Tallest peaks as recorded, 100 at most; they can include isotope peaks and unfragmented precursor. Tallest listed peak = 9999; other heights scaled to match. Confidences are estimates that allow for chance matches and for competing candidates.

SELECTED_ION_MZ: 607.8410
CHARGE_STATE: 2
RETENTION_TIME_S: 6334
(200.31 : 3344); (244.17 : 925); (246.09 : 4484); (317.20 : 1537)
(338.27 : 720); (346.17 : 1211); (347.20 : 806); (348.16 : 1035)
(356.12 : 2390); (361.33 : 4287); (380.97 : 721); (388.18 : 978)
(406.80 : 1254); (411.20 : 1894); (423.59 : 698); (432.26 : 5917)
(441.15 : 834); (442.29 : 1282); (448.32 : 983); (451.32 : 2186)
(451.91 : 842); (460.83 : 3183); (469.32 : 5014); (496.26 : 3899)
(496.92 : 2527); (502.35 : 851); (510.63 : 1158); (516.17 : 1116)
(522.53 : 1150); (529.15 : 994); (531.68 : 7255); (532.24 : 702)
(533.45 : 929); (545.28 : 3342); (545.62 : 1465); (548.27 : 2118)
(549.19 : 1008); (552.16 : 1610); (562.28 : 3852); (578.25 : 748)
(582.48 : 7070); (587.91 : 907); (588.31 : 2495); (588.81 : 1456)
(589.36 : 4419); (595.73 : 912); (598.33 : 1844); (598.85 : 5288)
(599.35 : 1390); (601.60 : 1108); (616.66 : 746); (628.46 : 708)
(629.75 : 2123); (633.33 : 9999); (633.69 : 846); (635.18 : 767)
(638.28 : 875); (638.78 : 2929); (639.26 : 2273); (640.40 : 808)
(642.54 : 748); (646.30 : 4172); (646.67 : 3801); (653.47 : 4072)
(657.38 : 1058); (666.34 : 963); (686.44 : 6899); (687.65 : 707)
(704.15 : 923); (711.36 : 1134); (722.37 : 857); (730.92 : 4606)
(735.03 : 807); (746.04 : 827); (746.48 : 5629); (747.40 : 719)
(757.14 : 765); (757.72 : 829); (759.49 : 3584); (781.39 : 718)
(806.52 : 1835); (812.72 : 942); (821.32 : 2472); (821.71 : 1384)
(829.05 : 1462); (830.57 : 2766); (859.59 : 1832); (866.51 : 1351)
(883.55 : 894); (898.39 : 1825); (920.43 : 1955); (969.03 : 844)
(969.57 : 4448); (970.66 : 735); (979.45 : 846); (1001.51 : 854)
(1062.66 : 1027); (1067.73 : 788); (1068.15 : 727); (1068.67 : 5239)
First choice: (fo)-LVDLIANMAVK
Reliability: fairly confident, 90%
Mods: formylation on the N-terminus | Molecular formula: C54H95N13O16S | Calculated monoisotopic mass: 1213.6740 Da | Error: -5.4 ppm | Intensity explained: 32% | Bond coverage: 7 of 10 | Neutral mass: 1213.667 Da
Annotated peaks: y6 at 633.33; b5 at 582.48; y7 at 746.48; parent-H2O^2 at 598.85; b10 at 1068.67; b4 at 469.32; y2 at 246.09; b9 at 969.57; b6 at 653.47; y5 at 562.28; b3 at 356.12; b4-H2O at 451.32; y8 at 859.59; y3 or y6^2 at 317.20; y4 at 448.32; b9 iso1 at 970.66; b3-H2O at 338.27; y7 iso1 at 747.40

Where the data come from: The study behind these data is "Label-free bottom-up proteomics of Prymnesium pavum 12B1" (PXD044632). The sample is from Prymnesium parvum. Conditions of this sample: strain: 12B1; material: lyophilized cell pellet; extract: tryptic peptides (urea/SDS lysate). Digestion: trypsin. Spectra were acquired by CID fragmentation; the instrument was Orbitrap Fusion. Low-resolution MS/MS; allow 0.5 m/z on fragment masses.